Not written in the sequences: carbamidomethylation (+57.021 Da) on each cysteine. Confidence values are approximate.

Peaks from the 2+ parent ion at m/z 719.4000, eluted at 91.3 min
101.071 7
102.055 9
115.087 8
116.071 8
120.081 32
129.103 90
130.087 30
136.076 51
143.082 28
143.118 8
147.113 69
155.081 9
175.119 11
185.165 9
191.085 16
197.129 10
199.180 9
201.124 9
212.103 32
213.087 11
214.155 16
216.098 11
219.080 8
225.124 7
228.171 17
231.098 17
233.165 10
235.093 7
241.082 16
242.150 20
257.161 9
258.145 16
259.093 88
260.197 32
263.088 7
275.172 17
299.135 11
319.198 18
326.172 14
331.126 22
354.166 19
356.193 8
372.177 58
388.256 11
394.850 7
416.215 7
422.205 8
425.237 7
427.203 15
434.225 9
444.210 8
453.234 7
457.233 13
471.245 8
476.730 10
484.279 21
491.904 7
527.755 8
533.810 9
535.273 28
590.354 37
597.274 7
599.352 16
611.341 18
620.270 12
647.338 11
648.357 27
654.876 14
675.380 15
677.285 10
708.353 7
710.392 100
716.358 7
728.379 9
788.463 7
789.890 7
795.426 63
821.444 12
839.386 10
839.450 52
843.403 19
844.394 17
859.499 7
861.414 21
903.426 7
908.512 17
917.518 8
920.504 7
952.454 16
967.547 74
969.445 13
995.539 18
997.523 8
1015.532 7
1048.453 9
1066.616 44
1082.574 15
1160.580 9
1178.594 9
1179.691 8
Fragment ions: 147.113 = y1 +K, 260.197 = y2 +I, 611.341 = y5 +STY, 839.450 = y7 +EV, 967.547 = y8 +K, 484.279 = y8^2, 1066.616 = y9 +V, 533.810 = y9^2, 1179.691 = y10 +I, 590.354 = y10^2, 654.876 = y11^2 +E, 259.093 = b2 +EE, 372.177 = b3 +I, 471.245 = b4 +V, 728.379 = b6 +KE, 1015.532 = b9 +VST, 1178.594 = b10 +Y, 129.103 = y1-H2O, 130.087 = y1-NH3, 821.444 = y7-H2O, 241.082 = b2-H2O, 354.166 = b3-H2O, 453.234 = b4-H2O, 997.523 = b9-H2O, 1160.580 = b10-H2O, 102.055 = a1, 231.098 = a2, 710.392 = prec-H2O^2, 228.171 = internal VK, 258.145 = internal KE, 136.076 = imm Y
Match: EEIVKEVSTYIK 90%
Chemical formula: C65H108N14O22; Calculated monoisotopic mass: 1436.7763 Da; Bond coverage: 10 of 11; Precursor neutral mass: 1436.785 Da; Order not fixed by the main ion series: S8-T9

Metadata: Sample: Homo sapiens. Sample conditions: strain: K562; material: cytoplasmic fraction; extract: total protein; method: nanoLC-MS/MS Q Exactive Plus, data-dependent. The fragments were produced by HCD.